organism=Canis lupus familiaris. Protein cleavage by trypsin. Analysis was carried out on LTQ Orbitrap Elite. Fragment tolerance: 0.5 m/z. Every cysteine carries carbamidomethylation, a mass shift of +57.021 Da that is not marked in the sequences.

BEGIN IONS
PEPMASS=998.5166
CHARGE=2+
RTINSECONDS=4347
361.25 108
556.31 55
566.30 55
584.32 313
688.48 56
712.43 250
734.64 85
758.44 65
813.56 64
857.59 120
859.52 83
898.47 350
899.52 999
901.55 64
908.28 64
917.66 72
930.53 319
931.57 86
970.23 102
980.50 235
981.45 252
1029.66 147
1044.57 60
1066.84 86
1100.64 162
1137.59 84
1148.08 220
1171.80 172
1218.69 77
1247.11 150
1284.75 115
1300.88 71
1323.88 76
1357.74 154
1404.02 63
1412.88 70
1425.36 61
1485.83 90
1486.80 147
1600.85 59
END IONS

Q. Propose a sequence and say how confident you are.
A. {"GPQLDQGEAAVAFKPTPNR": 0.99}

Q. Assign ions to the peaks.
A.
584.32  y(5)
712.43  y(6)
859.52  y(7)
930.53  y(8)
1029.66  y(9)
1100.64  y(10)
1171.80  y(11)
1300.88  y(12)
1357.74  y(13)
1485.83  y(14)
1600.85  y(15)
857.59  y(16)(2+)
970.23  y(18)(2+)
1137.59  b(12)
1284.75  b(13)
1412.88  b(14)
566.30  y(5)-H2O
734.64  y(14)-H2O(2+)
931.57  y(8) 13C

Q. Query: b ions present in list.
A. b12, b13 and b14.

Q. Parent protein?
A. Epidermal growth factor receptor kinase substrate 8 (A0A8C0RTH5), residues 621 to 639; the same sequence is also encoded elsewhere (other genes: 5).